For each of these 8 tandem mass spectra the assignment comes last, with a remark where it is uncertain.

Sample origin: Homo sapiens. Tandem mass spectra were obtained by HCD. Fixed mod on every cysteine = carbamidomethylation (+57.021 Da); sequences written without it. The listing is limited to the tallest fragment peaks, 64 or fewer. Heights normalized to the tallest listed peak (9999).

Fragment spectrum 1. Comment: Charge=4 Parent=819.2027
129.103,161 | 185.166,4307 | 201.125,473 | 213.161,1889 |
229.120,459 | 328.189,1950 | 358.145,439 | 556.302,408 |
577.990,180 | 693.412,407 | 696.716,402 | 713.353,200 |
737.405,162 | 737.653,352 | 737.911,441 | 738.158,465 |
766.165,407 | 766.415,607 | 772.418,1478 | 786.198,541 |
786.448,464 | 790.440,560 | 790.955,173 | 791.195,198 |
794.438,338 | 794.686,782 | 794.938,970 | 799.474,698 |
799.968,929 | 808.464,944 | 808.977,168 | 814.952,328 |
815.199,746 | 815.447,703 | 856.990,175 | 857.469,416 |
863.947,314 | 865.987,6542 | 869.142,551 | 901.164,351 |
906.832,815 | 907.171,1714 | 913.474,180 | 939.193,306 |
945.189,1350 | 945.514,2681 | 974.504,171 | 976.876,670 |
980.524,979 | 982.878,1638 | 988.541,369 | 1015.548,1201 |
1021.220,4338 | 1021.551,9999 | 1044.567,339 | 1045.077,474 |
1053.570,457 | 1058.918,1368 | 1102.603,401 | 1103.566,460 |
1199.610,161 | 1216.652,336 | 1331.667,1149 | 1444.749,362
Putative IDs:
1) VLDLDLFRVDKGGDPALIRETQEKRFKD, 90%
PTMs: none; Precursor mass error: +9.1 ppm; Order taken from the database: F7-D10, G12-D14, P15-E23, K24-D28
Assigned peaks: 185.17 [a2], 201.13 [LD-CO internal], 213.16 [b2], 229.12 [LD internal], 328.19 [b3], 556.30 [b5], 693.41 [y5], 696.72 [y18+++], 737.41 [y25++++], 737.65 [y25++++ isotope], 737.91 [y25++++ 2nd isotope], 738.16 [y25++++ 3rd isotope], 766.17 [y26++++], 766.42 [y26++++ isotope], 772.42 [b14++], 794.44 [y27++++], 794.69 [y27++++ isotope], 794.94 [y27++++ 2nd isotope], 808.46 [y13-H2O++], 814.95 [prec-NH3++++], 815.20 [prec-NH3++++ isotope], 815.45 [prec-NH3++++ 2nd isotope], 856.99 [y14-H2O++], 857.47 [y14-NH3++], 865.99 [y14++], 869.14 [y22+++], 906.83 [y23+++], 907.17 [y23+++ isotope], 945.19 [y24+++], 980.52 [y17++], 982.88 [y25+++], 1021.22 [y26+++], 1021.55 [y26+++ isotope], 1044.57 [y18++], 1045.08 [y18++ isotope], 1058.92 [y27+++]

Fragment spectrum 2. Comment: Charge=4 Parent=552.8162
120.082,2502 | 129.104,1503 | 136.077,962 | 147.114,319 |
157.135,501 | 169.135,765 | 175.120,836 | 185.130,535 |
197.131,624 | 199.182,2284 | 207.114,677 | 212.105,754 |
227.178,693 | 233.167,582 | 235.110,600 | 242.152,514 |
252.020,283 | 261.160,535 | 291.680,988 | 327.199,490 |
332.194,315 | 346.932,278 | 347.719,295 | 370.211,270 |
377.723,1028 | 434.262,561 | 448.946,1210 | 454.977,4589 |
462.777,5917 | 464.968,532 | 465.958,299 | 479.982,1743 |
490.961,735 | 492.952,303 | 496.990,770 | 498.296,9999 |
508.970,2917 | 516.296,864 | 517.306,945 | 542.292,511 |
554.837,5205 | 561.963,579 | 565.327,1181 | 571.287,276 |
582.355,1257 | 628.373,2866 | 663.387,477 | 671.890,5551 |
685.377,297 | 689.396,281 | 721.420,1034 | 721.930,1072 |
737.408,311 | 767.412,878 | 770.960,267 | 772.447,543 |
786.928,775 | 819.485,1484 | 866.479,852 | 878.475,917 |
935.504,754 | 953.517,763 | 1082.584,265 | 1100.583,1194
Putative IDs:
1) SGPNSKPVVSFIAGLTAPPGRR, 99%
PTMs: none; Precursor mass error: +8.2 ppm; Order taken from the database: S1-K6, P18-R21
Assigned peaks: 120.08 [F immonium], 157.14 [IA-CO internal], 169.14 [PV-CO internal], 175.12 [y1], 185.13 [IA internal], 197.13 [PV internal], 207.11 [SF-CO internal], 212.11 [PN internal], 233.17 [FI-CO internal], 235.11 [SF internal], 242.15 [IAG internal], 261.16 [FI internal], 291.68 [y5++], 327.20 [y6++], 377.72 [y7++], 434.26 [y8++], 462.78 [y9++], 498.30 [y10++], 554.84 [y11++], 565.33 [y5-NH3], 571.29 [b6], 582.36 [y5], 628.37 [y12++], 671.89 [y13++], 721.42 [y14++], 737.41 [y7-NH3], 767.41 [b8], 770.96 [y15++], 819.49 [y16++], 866.48 [b9], 935.50 [b10-H2O], 953.52 [b10], 1100.58 [b11]

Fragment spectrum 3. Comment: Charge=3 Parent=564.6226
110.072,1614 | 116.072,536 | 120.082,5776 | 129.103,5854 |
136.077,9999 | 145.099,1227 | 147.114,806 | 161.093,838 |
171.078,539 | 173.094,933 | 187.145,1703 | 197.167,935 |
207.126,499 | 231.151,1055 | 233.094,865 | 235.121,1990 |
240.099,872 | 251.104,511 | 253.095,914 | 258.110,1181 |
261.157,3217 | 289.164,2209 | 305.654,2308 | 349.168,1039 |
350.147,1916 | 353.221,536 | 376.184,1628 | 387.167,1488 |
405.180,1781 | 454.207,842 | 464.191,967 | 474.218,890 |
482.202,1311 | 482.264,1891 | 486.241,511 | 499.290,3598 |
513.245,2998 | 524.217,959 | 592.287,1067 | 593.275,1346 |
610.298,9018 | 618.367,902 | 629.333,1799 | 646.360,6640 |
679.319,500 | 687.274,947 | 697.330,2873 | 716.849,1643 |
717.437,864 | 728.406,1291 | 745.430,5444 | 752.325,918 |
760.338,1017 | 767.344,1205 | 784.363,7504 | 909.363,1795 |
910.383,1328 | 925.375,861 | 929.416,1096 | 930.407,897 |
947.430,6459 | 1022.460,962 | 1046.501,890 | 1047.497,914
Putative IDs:
1) KIEQFVYSSPHDNK, 99%
PTMs: none; Precursor mass error: +8.6 ppm; Order taken from the database: K1-Q4
Assigned peaks: 110.07 [H immonium], 120.08 [F immonium], 129.10 [y1-H2O], 136.08 [Y immonium], 147.11 [y1], 207.13 [PH-CO internal], 233.09 [YS-H2O internal], 235.12 [PH internal], 240.10 [EQ-H2O internal], 251.10 [YS internal], 253.10 [HD internal], 258.11 [EQ internal], 261.16 [y2], 305.65 [y5++], 349.17 [y6++], 350.15 [PHD internal], 353.22 [b3-H2O], 376.18 [y3], 387.17 [EQF-H2O internal], 405.18 [EQF internal], 464.19 [PHDN internal], 474.22 [y8++], 482.26 [b4-NH3], 499.29 [b4], 513.25 [y4], 592.29 [y5-H2O], 593.28 [y5-NH3], 610.30 [y5], 618.37 [a5], 629.33 [b5-NH3], 646.36 [b5], 679.32 [y6-H2O], 697.33 [y6], 717.44 [a6], 728.41 [b6-NH3], 745.43 [b6], 784.36 [y7], 929.42 [y8-H2O], 930.41 [y8-NH3], 947.43 [y8], 1046.50 [y9], 1047.50 [y9 isotope]

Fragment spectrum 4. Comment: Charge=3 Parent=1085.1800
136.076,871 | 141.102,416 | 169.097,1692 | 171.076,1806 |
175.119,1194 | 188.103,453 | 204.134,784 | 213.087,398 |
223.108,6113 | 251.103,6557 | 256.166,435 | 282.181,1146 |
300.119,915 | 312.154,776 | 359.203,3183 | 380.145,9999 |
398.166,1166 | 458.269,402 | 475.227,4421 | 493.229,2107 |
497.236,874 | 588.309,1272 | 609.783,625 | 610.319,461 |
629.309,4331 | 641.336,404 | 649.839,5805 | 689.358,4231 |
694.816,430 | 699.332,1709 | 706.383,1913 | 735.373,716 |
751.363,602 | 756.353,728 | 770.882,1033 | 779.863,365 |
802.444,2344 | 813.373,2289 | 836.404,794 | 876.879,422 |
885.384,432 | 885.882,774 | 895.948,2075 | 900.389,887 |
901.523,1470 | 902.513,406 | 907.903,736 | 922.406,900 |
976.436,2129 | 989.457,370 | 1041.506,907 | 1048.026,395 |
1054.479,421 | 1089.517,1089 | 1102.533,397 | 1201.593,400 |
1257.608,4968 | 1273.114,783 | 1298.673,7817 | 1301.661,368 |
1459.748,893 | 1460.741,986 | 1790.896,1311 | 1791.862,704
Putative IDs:
1) [+42.0106]-QEMATAASSSSLEKSYELPDGQVITIGNER, 90%
PTMs: acetylation on the N-terminus; Precursor mass error: -8.4 ppm; Order taken from the database: M3-K14, S15-E17, P19-V23, G27-E29
Assigned peaks: 136.08 [Y immonium], 171.08 [b1], 175.12 [y1], 300.12 [b2], 380.15 [SYE internal], 398.17 [PDGQ internal], 475.23 [y4], 493.23 [SYEL internal], 497.24 [PDGQV internal], 588.31 [y5], 610.32 [PDGQVI internal], 649.84 [y12++], 689.36 [y6], 706.38 [y13++], 802.44 [y7], 895.95 [y16++], 1298.67 [y12], 1790.90 [y16]

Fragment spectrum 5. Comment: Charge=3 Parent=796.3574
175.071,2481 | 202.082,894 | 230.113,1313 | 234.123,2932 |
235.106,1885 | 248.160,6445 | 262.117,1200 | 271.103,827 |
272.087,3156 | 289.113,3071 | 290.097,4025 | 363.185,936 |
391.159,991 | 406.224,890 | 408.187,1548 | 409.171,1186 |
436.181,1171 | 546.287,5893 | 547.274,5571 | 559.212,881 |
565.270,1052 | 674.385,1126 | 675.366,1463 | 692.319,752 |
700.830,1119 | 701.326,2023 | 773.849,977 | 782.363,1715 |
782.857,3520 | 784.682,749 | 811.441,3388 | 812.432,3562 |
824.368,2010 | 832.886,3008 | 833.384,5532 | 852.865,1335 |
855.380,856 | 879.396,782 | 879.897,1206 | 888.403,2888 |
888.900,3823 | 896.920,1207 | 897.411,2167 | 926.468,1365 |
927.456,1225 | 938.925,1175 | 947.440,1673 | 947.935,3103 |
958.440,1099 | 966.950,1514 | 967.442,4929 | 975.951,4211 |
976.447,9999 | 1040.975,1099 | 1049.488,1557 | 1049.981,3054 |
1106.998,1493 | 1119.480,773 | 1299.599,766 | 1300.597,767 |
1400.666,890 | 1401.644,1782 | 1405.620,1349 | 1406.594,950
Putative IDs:
1) SSNFGTQTYTCN[+0.9840]VDHKPSNTK, 45%
2) SSNFGTQTYTCNVDHKPSN[+0.9840]TK, 30%
3) SSNFGTQ[+0.9840]TYTCNVDHKPSNTK, 20%
Too few site-determining ions to place the modification firmly.
Assigned peaks (best match): 175.07 [b2], 202.08 [SN internal], 230.11 [TQ internal], 234.12 [NF-CO internal], 248.16 [y2], 262.12 [NF internal], 271.10 [b3-H2O], 272.09 [b3-NH3], 289.11 [b3], 406.22 [y7++], 408.19 [a4], 436.18 [b4], 546.29 [y5], 674.39 [y6], 692.32 [y12-H2O++], 701.33 [y12++], 773.85 [y13-H2O++], 782.86 [y13++], 811.44 [y7], 824.37 [y14-H2O++], 833.38 [y14++], 888.40 [y15-H2O++], 888.90 [y15-NH3++], 897.41 [y15++], 926.47 [y8], 938.93 [y16-H2O++], 947.94 [y16++], 967.44 [y17-H2O++], 976.45 [y17++], 1040.98 [y18-H2O++], 1049.98 [y18++], 1107.00 [y19++], 1300.60 [y11], 1401.64 [y12]

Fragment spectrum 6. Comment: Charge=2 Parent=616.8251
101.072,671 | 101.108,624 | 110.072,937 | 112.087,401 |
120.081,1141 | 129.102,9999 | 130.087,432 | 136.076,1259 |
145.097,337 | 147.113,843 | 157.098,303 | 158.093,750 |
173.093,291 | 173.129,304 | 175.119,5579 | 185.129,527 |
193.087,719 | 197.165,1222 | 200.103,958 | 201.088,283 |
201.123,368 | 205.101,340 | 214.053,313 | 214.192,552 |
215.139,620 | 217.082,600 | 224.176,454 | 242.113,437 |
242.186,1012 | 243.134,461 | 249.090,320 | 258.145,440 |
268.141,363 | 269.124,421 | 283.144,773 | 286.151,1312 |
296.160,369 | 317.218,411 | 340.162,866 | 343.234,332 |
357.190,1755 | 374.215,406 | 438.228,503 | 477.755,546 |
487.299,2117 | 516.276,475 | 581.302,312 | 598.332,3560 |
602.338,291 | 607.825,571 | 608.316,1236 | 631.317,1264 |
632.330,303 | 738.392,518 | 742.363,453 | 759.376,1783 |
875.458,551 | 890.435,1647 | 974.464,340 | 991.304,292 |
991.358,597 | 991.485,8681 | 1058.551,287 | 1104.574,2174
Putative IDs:
1) KITMQNLNDR, 50%
2) KLTMQNLNDR, 50%
The sequence fits with Ile and with Leu.
Assigned peaks (best match): 101.07 [Q immonium], 101.11 [a1], 112.09 [R-NH3 immonium], 158.09 [y1-NH3], 175.12 [y1], 214.19 [a2], 224.18 [b2-H2O], 242.19 [b2], 343.23 [b3], 602.34 [b5], 607.83 [prec-H2O++], 608.32 [prec-NH3++], 631.32 [y5], 759.38 [y6]

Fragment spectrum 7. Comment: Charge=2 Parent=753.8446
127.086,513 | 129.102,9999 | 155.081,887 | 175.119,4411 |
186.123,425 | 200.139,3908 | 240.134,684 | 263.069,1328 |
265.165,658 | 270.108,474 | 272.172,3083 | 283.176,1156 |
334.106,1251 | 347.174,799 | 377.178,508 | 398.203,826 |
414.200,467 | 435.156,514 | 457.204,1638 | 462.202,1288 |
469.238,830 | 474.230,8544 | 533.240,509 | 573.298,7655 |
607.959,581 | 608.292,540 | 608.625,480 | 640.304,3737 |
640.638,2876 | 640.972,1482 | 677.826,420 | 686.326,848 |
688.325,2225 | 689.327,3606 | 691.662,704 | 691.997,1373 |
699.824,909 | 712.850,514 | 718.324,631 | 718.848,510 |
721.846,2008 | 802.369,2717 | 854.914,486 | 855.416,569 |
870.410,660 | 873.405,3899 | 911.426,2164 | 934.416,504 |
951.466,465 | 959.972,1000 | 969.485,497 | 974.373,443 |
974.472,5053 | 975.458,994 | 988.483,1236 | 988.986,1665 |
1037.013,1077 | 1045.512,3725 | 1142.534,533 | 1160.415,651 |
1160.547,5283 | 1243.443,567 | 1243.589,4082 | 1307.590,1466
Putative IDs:
1) AKM[+15.9949]DATANDVPSDR, 99%
PTMs: oxidation on M3; Precursor mass error: -2.2 ppm; Order taken from the database: S12-D13
Assigned peaks: 175.12 [y1], 200.14 [b2], 283.18 [b3-CH4SO], 334.11 [M[+15.9949]DA internal], 347.17 [b3], 377.18 [y3], 398.20 [b4-CH4SO], 435.16 [M[+15.9949]DAT internal], 457.20 [y4-NH3], 462.20 [b4], 469.24 [b5-CH4SO], 474.23 [y4], 533.24 [b5], 573.30 [y5], 686.33 [y13-CH4SO++], 688.33 [y6], 718.32 [y13++], 721.85 [prec-CH4SO++], 802.37 [y7], 873.41 [y8]

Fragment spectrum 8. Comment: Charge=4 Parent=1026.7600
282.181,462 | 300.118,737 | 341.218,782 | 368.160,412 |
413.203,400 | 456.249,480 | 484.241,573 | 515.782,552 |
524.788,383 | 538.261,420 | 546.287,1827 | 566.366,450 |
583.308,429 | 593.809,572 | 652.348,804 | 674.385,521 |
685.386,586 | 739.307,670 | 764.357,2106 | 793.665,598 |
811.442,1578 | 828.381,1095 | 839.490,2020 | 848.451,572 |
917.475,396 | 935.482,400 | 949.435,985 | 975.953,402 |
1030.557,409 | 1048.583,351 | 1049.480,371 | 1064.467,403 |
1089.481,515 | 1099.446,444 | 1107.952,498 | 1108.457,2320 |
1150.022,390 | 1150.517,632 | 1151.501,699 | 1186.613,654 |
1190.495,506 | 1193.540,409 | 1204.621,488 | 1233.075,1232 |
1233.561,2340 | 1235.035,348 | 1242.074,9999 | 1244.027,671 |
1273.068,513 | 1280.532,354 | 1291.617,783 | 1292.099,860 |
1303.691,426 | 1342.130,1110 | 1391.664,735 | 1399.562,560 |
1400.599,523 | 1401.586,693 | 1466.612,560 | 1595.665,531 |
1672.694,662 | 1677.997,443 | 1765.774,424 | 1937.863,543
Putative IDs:
1) VLQSSGLYSLSSVVTVPSSNFGTQTYTCNVDHKPSNTK selected as M+1, 90%
PTMs: only the fixed ones; Order taken from the database: V1-Q3, S4-L7, L10-V13, T15-V16, S19-N20, G22-D31, P34-K38
Assigned peaks: 341.22 [b3], 546.29 [y5], 674.39 [y6], 685.39 [b7], 811.44 [y7], 828.38 [y22+++], 848.45 [b8], 917.48 [b9-H2O], 935.48 [b9], 975.95 [y17++], 1030.56 [b10-H2O], 1049.48 [y18++], 1150.02 [y20++], 1150.52 [y20++ isotope], 1193.54 [y21++], 1204.62 [b12-H2O], 1233.08 [y22-H2O++], 1233.56 [y22-NH3++], 1242.07 [y22++], 1303.69 [b13-H2O], 1342.13 [y24++], 1391.66 [y25++]